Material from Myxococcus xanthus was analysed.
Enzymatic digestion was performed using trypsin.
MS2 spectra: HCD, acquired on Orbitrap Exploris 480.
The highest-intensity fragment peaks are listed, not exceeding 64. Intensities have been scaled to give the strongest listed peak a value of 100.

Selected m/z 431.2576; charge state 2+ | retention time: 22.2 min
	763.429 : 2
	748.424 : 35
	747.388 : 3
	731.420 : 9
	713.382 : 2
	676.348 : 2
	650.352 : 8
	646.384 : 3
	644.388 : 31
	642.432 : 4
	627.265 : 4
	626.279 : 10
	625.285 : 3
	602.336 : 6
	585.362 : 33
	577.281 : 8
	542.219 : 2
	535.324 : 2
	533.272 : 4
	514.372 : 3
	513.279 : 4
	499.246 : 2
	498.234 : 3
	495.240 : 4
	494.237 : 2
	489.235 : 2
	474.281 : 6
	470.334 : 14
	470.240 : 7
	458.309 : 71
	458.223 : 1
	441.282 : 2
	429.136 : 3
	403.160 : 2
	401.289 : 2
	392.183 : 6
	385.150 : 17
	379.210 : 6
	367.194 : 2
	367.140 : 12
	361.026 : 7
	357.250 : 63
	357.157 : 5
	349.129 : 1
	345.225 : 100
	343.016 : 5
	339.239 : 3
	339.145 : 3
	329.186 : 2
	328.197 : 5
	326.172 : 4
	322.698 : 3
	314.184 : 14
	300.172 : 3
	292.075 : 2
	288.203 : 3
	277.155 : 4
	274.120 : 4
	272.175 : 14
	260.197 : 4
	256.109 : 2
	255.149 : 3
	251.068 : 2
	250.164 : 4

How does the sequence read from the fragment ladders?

Given a precursor m/z of 431.2576 and a charge of 2+, the neutral mass equals 860.501 Da.

Reading the y ions from the C-terminus, with water plus a proton (19.018) as the start:
y2 260.197: +241.179 = a mass that would fit K + L/I
y3 357.250: +97.053 = P
y4 470.334: +113.084 = L/I
y5 585.362: +115.028 = D
y6 748.424: +163.062 = Y
Remaining mass between the last y ion and MH+: 113.08 = L/I

b ladder (N-terminus first), start = proton (1.007):
b2 277.155: +276.148 = a mass that would fit L/I + Y
b3 392.183: +115.028 = D

Result: LYDLP<gap 241.179>, incomplete where a mass is shown. I and L are not distinguished.

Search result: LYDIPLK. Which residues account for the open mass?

- LK: calculated 241.179, observed 241.179
Whole peptide: calculated 860.501 Da, measured 860.501.

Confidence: very high
Fragment annotation: y2 260.197, b2 277.155, internal-DIP 326.172, y3-H2O 339.239, y3 357.250, b3 392.183, y4 470.334, internal-YDIP 489.235, y5 585.362, y6 748.424